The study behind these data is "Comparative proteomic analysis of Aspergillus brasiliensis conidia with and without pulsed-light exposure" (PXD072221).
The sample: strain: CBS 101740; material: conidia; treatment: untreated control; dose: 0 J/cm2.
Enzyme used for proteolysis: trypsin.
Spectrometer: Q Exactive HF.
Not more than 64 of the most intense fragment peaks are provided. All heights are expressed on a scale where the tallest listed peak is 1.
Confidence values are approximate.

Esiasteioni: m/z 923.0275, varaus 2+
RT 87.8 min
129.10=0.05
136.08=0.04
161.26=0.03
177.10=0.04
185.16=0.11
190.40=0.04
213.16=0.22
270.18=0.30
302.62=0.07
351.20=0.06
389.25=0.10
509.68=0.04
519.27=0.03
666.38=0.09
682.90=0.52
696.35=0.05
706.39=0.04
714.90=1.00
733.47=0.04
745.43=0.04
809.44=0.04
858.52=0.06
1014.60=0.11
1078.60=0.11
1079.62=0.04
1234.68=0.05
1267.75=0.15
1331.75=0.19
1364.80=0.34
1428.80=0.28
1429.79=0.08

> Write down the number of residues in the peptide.
Peptide length = 17 residues.

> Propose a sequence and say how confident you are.
VLGFPPGVGVLLLM[+15.9949]FNR (prob. 99%)

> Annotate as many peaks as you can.
mz,ion
714.90,y13(2+)
682.90,y13-CH4SO(2+)
1364.80,y13-CH4SO
270.18,b3
1428.80,y13
213.16,b2
1331.75,y12
1267.75,y12-CH4SO
1078.60,y9
185.16,a2
1014.60,y9-CH4SO
666.38,y12(2+)
351.20,PPGV internal
858.52,y7-CH4SO
696.35,y5
1234.68,y11
809.44,y6
706.39,y13-NH3(2+)

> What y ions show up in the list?
y5, y6, y9, y11, y12 and y13.

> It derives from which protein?
linoleate 8R-lipoxygenase (ASPBRDRAFT_127895, A0A1L9UH05), residues 255 to 271.

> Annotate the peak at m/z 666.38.
m/z 666.38 is assigned as y12(2+), that is, the last 12 residues (PGVGVLLLMFNR), charge 2+.

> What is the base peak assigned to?
That peak, m/z 714.90, is y13(2+): the last 13 residues (PPGVGVLLLMFNR), charge 2+.